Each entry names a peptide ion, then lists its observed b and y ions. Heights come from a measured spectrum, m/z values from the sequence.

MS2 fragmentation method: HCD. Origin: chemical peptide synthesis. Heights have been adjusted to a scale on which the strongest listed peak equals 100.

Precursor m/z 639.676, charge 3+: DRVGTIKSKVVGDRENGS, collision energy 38
[106.050, 17] (y1+), [163.071, 2] (y2+), [272.135, 6] (b2+), [428.225, 4] (b4+), [429.246, 13] (b8++),
[493.293, 20] (b9++), [529.273, 19] (b5+), [530.773, 5] (y10++), [542.827, 20] (b10++), [562.258, 16] (y5+),
[592.362, 9] (b11++), [642.357, 27] (b6+), [677.285, 4] (y6+), [734.306, 53] (y7+), [770.452, 41] (b7+),
[833.375, 100] (y8+), [857.484, 10] (b8+), [932.443, 55] (y9+), [1060.538, 8] (y10+), [1147.570, 7] (y11+)

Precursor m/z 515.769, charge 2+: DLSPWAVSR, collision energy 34
[175.119, 8] (y1+), [229.118, 47] (b2+), [262.151, 9] (y2+), [309.672, 5] (y5++), [316.150, 13] (b3+),
[358.198, 100] (y6++), [361.219, 13] (y3+), [401.714, 14] (y7++), [413.203, 1] (b4+), [432.257, 43] (y4+),
[599.282, 1] (b5+), [618.336, 26] (y5+), [670.320, 1] (b6+), [715.389, 53] (y6+), [769.388, 1] (b7+),
[802.421, 25] (y7+)

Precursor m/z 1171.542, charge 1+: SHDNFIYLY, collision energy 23
[225.098, 1] (b2+), [340.125, 2] (b3+), [454.168, 5] (b4+), [458.229, 1] (y3+), [571.313, 1] (y4+),
[601.237, 30] (b5+), [714.321, 75] (b6+), [832.424, 1] (y6+), [877.384, 62] (b7+), [947.451, 1] (y7+),
[990.468, 100] (b8+), [1084.510, 1] (y8+)

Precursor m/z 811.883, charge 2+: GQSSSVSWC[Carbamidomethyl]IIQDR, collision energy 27
[175.119, 6] (y1+), [186.087, 20] (b2+), [273.119, 10] (b3+), [290.146, 9] (y2+), [360.151, 2] (b4+),
[418.204, 23] (y3+), [447.183, 3] (b5+), [531.289, 24] (y4+), [546.252, 6] (b6+), [588.795, 1] (y9++),
[632.311, 1] (y10++), [633.284, 3] (b7+), [644.373, 12] (y5+), [675.827, 1] (y11++), [719.343, 4] (y12++),
[804.403, 38] (y6+), [819.363, 2] (b8+), [990.483, 37] (y7+), [1077.515, 100] (y8+), [1092.478, 2] (b10+),
[1176.583, 24] (y9+), [1205.562, 1] (b11+), [1263.615, 20] (y10+), [1333.620, 1] (b12+), [1350.647, 13] (y11+),
[1437.679, 17] (y12+)

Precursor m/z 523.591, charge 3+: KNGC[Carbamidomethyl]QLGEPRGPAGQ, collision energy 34
[147.076, 100] (y1+), [204.098, 28] (y2+), [341.685, 5] (y7++), [351.174, 4] (b6++), [372.188, 5] (y4+),
[406.206, 4] (y8++), [588.256, 23] (b5+), [599.293, 14] (b11++), [647.820, 7] (b12++), [682.363, 61] (y7+),
[683.338, 30] (b13++), [701.340, 9] (b6+), [711.849, 30] (b14++), [758.361, 8] (b7+), [811.406, 7] (y8+),
[868.427, 22] (y9+), [887.404, 8] (b8+)

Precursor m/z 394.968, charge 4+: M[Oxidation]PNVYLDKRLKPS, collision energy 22
[106.050, 6] (y1+), [203.103, 13] (y2+), [243.497, 16] (y6+++), [245.095, 8] (b2+), [281.840, 1] (y7+++),
[300.695, 1] (y5++), [319.534, 8] (y8+++), [331.198, 1] (y3+), [359.138, 8] (b3+), [364.742, 37] (y6++),
[373.889, 15] (y9+++), [406.912, 4] (y10+++), [422.256, 33] (y7++), [444.926, 3] (y11+++), [458.207, 31] (b4+),
[458.924, 1] (b11+++), [477.277, 51] (y12+++), [478.798, 100] (y8++), [560.330, 31] (y9++), [609.864, 3] (y10++),
[621.270, 5] (b5+), [666.885, 4] (y11++), [843.505, 1] (y7+), [849.381, 2] (b7+)

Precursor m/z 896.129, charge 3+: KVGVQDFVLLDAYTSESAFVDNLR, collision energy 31
[175.119, 20] (y1+), [402.246, 36] (y3+), [517.273, 50] (y4+), [607.843, 43] (b11++), [616.341, 47] (y5+),
[643.361, 18] (b12++), [763.410, 91] (y6+), [774.414, 14] (b7+), [775.417, 20] (b14++), [834.447, 64] (y7+),
[873.483, 60] (b8+), [883.454, 12] (b16++), [921.479, 100] (y8+), [986.567, 36] (b9+), [1050.521, 51] (y9+),
[1099.651, 13] (b10+), [1137.553, 64] (y10+), [1214.678, 19] (b11+), [1238.601, 43] (y11+), [1285.715, 38] (b12+),
[1401.664, 14] (y12+), [1448.778, 23] (b13+)

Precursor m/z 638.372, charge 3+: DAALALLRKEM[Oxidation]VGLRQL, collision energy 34
[132.102, 6] (y1+), [187.071, 90] (b2+), [258.108, 94] (b3+), [371.193, 15] (b4+), [416.262, 2] (y3+),
[442.230, 8] (b5+), [529.346, 1] (y4+), [541.322, 3] (b10++), [545.308, 2] (y9++), [586.367, 12] (y5+),
[614.840, 2] (b11++), [623.358, 11] (y10++), [668.398, 1] (b7+), [679.900, 24] (y11++), [685.436, 7] (y6+),
[736.443, 38] (y12++), [771.961, 100] (y13++), [824.499, 2] (b8+), [828.503, 41] (y14++), [864.022, 26] (y15++),
[899.540, 1] (y16++), [952.594, 1] (b9+), [961.514, 1] (y8+), [1089.609, 2] (y9+)

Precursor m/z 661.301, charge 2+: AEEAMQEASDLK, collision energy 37
[147.113, 18] (y1+), [201.087, 100] (b2+), [260.197, 40] (y2+), [330.130, 33] (b3+), [375.224, 13] (y3+),
[395.701, 1] (y7++), [401.167, 10] (b4+), [462.256, 22] (y4+), [532.207, 2] (b5+), [533.293, 27] (y5+),
[660.266, 1] (b6+), [662.336, 21] (y6+), [790.394, 13] (y7+), [921.435, 17] (y8+), [992.472, 13] (y9+),
[1121.514, 7] (y10+)